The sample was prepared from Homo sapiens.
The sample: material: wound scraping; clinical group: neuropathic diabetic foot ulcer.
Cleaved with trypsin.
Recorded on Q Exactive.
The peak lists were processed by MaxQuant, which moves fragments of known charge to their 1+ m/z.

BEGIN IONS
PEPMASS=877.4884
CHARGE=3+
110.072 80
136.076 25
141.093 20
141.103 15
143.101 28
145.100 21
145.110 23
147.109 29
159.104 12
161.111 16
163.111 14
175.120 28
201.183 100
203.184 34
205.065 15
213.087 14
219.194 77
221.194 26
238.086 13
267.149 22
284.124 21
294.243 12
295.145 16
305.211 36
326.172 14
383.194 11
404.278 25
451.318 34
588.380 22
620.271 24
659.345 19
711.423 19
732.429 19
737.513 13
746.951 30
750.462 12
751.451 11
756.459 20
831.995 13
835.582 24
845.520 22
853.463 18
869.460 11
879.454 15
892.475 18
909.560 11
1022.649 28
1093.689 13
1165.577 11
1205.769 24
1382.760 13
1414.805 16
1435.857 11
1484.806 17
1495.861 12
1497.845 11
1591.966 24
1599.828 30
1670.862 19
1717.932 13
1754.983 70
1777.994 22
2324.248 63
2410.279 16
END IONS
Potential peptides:
- [iTRAQ8plex]-SMK[iTRAQ8plex]GAGTNEDALIEILTTR selected as M+2 (55%)
Interpreted peaks: 175.120 [y1]; 732.429 [y6]; 845.520 [y7]; 1484.806 [b9]; 1599.828 [b10]; 1670.862 [b11]; 892.475 [b12++]; 305.211 [cleaved tag]